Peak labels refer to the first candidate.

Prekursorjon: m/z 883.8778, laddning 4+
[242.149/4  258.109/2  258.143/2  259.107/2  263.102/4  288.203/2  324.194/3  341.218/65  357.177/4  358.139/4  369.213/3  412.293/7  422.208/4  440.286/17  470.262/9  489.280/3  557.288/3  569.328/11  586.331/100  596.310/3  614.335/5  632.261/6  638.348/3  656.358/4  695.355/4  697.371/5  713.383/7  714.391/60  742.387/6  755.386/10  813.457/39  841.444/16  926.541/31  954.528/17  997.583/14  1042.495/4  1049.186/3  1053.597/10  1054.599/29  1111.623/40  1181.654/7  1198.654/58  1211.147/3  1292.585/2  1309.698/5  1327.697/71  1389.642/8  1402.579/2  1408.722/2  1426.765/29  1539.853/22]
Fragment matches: 422.208: y4, 755.386: y7, 1042.495: y10, 1292.585: y12, 1389.642: y13, 632.261: b7, 1402.579: b14
Assignment: QGSGSSQPMEVQEGYGFGSDDPYSSAEPHVSGMK - possible, 60%
Observed mass: 3531.482 Da

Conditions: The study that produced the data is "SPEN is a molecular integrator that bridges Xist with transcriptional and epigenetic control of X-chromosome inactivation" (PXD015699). The specimen is from Mus musculus. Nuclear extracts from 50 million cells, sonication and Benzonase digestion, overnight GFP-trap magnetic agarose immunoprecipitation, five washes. Conditions of this sample: material: nuclear extract; extract: GFP-trap immunoprecipitate. The protein sample was treated with trypsin for digestion. The measurements used Q Exactive HF-X as the mass spectrometer and HCD for fragmentation.